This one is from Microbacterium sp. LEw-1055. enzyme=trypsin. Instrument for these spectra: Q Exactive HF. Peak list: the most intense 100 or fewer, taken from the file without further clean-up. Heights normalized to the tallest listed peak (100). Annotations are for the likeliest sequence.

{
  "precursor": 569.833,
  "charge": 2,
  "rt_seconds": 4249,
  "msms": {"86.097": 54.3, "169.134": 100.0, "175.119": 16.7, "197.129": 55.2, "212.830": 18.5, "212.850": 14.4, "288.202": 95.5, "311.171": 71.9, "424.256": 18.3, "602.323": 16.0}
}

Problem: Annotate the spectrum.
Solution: 175.119 y1 +R, 288.202 y2 +I, 602.323 y6, 197.129 b2 +PV, 311.171 b3 +N, 424.256 b4 +L, 169.134 a2, 86.097 imm. L/I

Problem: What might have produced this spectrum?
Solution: PVNLLGAADIR
Certainty: 99%
Could also be: none found

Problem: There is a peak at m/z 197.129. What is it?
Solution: You are looking at b2 at m/z 197.129, which corresponds to the first 2 residues (PV), charge 1+.